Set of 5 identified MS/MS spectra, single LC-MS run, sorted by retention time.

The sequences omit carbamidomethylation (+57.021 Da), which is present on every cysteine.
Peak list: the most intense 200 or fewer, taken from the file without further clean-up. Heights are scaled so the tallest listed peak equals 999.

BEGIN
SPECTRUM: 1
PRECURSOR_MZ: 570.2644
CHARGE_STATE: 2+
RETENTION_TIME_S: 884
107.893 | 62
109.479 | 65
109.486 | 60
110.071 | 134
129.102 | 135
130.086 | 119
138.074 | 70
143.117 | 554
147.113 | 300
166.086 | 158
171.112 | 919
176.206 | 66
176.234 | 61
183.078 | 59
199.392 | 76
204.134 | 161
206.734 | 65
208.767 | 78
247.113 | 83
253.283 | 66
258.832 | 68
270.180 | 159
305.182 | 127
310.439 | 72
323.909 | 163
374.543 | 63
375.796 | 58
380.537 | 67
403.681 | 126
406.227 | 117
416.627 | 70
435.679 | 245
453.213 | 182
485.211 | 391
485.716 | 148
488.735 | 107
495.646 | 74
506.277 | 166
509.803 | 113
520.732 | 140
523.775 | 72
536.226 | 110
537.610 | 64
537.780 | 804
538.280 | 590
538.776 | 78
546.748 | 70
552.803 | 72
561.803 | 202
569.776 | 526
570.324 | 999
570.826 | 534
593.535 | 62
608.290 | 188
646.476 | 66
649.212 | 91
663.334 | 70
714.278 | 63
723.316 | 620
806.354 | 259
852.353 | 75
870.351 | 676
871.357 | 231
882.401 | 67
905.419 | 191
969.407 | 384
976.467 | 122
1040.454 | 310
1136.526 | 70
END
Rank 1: VAVM(ox)DSDTTGK - secure, 99%
Chemical formula: C45H78N12O20S
Calculated monoisotopic mass: 1138.5176 Da
Interpreted peaks:
  147.113 y1
  204.134 y2
  305.182 y3
  406.227 y4
  608.290 y6
  723.316 y7
  870.351 y8
  435.679 y8++
  485.211 y9++
  1040.454 y10
  520.732 y10++
  171.112 b2
  270.180 b3
  129.102 y1-H2O
  130.086 y1-NH3
  806.354 y8-CH4SO
  403.681 y8-CH4SO++
  905.419 y9-CH4SO
  453.213 y9-CH4SO++
  488.735 y10-CH4SO++
  143.117 a2
  247.113 internal VM(ox)
  485.716 y9++ M+1
  871.357 y8 M+1

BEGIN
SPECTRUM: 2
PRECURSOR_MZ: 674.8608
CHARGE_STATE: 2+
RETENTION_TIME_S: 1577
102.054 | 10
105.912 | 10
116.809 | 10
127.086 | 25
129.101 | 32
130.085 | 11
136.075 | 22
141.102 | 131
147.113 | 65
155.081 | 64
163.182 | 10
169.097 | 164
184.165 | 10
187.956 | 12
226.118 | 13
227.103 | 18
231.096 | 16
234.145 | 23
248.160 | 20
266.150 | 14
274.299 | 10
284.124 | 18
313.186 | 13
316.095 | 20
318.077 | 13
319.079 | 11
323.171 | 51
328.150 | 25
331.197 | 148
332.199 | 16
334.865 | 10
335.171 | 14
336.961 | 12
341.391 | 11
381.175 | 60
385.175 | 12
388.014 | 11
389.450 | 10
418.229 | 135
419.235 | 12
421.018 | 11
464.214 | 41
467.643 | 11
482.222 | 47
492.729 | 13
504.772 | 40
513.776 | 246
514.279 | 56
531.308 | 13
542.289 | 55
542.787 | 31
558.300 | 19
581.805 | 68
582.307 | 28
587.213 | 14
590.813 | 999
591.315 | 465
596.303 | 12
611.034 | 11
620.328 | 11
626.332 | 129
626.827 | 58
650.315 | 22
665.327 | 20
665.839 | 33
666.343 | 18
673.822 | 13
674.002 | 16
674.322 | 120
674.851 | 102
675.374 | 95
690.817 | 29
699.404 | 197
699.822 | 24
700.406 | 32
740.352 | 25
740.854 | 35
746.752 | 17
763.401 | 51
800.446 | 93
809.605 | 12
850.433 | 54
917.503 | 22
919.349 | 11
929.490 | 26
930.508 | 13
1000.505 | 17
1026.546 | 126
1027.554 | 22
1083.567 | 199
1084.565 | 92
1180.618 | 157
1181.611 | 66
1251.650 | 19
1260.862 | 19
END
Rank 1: PAPGPETPAISPSK - secure, 99%
Chemical formula: C60H97N15O20
Calculated monoisotopic mass: 1347.7034 Da
Interpreted peaks:
  147.113 y1
  234.145 y2
  331.197 y3
  418.229 y4
  531.308 y5
  699.404 y7
  800.446 y8
  929.490 y9
  1026.546 y10
  513.776 y10++
  1083.567 y11
  542.289 y11++
  1180.618 y12
  590.813 y12++
  1251.650 y13
  626.332 y13++
  169.097 b2
  266.150 b3
  323.171 b4
  650.315 b7
  129.101 y1-H2O
  130.085 y1-NH3
  313.186 y3-H2O
  504.772 y10-H2O++
  581.805 y12-H2O++
  1000.505 b11-H2O
  141.102 a2
  127.086 internal PG-CO
  155.081 internal PG
  226.118 internal APG
  227.103 internal PE
  231.096 internal ET
  284.124 internal GPE
  328.150 internal PET
  381.175 internal PGPE
  482.222 internal PGPET
  102.054 imm. E
  332.199 y3 M+1
  419.235 y4 M+1
  514.279 y10++ M+1
  542.787 y11++ M+1
  582.307 y12-H2O++ M+1
  591.315 y12++ M+1
  700.406 y7 M+1
  1027.554 y10 M+1
  1084.565 y11 M+1
  1181.611 y12 M+1

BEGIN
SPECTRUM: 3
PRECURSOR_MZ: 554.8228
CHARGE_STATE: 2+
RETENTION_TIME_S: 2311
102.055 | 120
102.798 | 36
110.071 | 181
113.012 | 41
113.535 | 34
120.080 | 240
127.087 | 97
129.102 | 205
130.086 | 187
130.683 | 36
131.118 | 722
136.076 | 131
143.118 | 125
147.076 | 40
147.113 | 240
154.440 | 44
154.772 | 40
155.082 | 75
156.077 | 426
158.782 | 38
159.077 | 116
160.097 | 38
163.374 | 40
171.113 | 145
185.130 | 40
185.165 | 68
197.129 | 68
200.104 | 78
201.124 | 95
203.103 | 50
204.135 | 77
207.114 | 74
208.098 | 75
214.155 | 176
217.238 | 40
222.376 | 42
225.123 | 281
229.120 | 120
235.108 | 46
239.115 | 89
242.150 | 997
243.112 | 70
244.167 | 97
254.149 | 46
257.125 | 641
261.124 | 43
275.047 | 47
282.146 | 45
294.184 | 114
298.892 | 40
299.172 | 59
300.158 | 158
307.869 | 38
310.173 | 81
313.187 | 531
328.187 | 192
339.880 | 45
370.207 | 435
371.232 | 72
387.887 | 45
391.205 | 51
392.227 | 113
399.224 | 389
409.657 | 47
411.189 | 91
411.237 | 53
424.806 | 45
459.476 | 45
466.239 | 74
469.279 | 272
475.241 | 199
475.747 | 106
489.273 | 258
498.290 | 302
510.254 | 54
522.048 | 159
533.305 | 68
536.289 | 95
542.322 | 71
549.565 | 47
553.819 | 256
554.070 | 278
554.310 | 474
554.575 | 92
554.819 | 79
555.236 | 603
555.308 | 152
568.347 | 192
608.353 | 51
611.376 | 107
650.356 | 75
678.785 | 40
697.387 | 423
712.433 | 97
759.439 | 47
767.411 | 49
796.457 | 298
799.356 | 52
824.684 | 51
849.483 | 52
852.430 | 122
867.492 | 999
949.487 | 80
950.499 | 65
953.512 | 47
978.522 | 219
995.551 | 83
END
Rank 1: LQAVEVVITH - secure, 99%
Chemical formula: C50H85N13O15
Calculated monoisotopic mass: 1107.6288 Da
Interpreted peaks:
  156.077 y1
  257.125 y2
  370.207 y3
  469.279 y4
  568.347 y5
  697.387 y6
  796.457 y7
  867.492 y8
  995.551 y9
  242.150 b2
  313.187 b3
  239.115 y2-H2O
  849.483 y8-H2O
  978.522 y9-NH3
  489.273 y9-H2O++
  225.123 b2-NH3
  214.155 a2
  554.819 precursor++
  143.118 internal AV-CO
  171.113 internal AV
  200.104 internal QA
  201.124 internal VE-CO
  229.120 internal VE
  299.172 internal QAV
  328.187 internal VEV
  399.224 internal AVEV
  102.055 imm. E
  110.071 imm. H

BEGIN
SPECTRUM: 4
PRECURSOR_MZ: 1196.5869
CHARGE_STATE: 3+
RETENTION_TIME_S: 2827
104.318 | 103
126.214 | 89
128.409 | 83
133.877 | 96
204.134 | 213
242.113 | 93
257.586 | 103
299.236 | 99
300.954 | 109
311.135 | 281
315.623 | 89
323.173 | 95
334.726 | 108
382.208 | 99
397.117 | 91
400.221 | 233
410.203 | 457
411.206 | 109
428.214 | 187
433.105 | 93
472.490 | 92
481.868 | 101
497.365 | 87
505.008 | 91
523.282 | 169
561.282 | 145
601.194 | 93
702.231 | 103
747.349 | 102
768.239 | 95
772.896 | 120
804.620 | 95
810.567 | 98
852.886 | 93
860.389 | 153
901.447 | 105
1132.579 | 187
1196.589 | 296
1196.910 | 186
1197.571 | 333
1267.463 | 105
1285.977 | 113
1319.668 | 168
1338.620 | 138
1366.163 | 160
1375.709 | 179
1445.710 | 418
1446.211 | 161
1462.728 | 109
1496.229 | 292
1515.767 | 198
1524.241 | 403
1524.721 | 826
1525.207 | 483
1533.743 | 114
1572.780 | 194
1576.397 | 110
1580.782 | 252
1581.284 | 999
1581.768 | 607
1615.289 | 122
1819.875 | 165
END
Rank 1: SGPSVLGTGTGGSGGFHLAQQASASGSVSIEEIDLEGK - probable, 90%
Chemical formula: C151H243N43O58
Calculated monoisotopic mass: 3586.7387 Da
Interpreted peaks:
  204.134 y2
  561.282 y5
  523.282 y9++
  1132.579 y10
  1375.709 y13
  1462.728 y14
  1533.743 y15
  1819.875 y18
  1366.163 y28++
  1524.241 y32++
  1580.782 y33++
  242.113 b3
  428.214 b5
  1445.710 y14-NH3
  1515.767 y15-H2O
  901.447 y18-H2O++
  311.135 b4-H2O
  410.203 b5-H2O
  1319.668 b30-H2O++
  400.221 a5
  1196.589 precursor+++
  411.206 b5-H2O M+1

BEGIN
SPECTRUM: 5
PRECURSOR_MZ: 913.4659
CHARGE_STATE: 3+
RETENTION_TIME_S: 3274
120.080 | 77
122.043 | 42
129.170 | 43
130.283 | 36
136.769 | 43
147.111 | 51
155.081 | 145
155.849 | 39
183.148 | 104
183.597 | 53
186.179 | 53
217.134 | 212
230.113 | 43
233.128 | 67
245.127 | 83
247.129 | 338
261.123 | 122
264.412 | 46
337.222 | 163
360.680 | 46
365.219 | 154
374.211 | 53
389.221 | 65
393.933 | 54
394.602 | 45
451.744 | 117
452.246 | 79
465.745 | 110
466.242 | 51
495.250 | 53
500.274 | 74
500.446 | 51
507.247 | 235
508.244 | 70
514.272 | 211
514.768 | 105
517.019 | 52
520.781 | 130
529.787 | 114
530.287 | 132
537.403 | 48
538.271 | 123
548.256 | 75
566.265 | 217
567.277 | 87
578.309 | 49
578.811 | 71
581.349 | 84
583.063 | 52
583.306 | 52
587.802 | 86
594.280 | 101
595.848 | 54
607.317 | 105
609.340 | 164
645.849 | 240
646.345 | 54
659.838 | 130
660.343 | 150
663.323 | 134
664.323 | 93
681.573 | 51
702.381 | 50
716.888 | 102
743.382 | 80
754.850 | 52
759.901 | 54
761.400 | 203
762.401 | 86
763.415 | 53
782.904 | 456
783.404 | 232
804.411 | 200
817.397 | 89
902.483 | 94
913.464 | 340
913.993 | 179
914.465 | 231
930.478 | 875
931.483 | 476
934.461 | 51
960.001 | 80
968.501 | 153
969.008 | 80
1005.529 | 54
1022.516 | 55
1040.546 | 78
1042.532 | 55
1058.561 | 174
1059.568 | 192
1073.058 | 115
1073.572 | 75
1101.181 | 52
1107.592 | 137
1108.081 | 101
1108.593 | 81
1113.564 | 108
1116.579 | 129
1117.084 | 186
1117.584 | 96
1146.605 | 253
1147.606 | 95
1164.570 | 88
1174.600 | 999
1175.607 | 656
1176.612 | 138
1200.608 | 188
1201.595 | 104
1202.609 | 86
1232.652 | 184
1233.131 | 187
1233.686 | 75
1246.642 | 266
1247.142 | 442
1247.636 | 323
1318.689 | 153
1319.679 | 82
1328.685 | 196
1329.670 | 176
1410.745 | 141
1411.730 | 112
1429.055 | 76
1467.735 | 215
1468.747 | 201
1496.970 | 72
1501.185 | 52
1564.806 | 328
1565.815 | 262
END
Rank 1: AGAQTHPPGLPFPGPLSATHPLSPYLD - secure, 99%
Chemical formula: C127H188N32O36
Calculated monoisotopic mass: 2737.3864 Da
Interpreted peaks:
  247.129 y2
  507.247 y4
  594.280 y5
  804.411 y7
  1042.532 y9
  1113.564 y10
  1200.608 y11
  1410.745 y13
  1467.735 y14
  1564.806 y15
  782.904 y15++
  566.265 b6
  663.323 b7
  817.397 b9
  930.478 b10
  465.745 b10++
  514.272 b11++
  1174.600 b12
  587.802 b12++
  1328.685 b14
  1073.058 b22++
  1116.579 b23++
  1246.642 b25++
  1146.605 y22-H2O++
  548.256 b6-H2O
  578.811 b12-H2O++
  761.400 b16-NH3++
  1107.592 b23-H2O++
  538.271 a6
  902.483 a10
  155.081 internal PG
  217.134 internal PF-CO
  230.113 internal QT
  233.128 internal PY-CO
  245.127 internal PF
  261.123 internal PY
  365.219 internal PPGL
  374.211 internal PYL
  607.317 internal PLSATH
  609.340 internal PPGLPF
  120.080 imm. F
  664.323 b7 M+1
  783.404 y15++ M+1
  931.483 b10 M+1
  1117.084 b23++ M+1
  1117.584 b23++ M+2
  1175.607 b12 M+1
  1176.612 b12 M+2
  1247.142 b25++ M+1
  1247.636 b25++ M+2
  1468.747 y14 M+1
  1565.815 y15 M+1

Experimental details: This sample is of Homo sapiens origin. MS2 fragmentation method: HCD.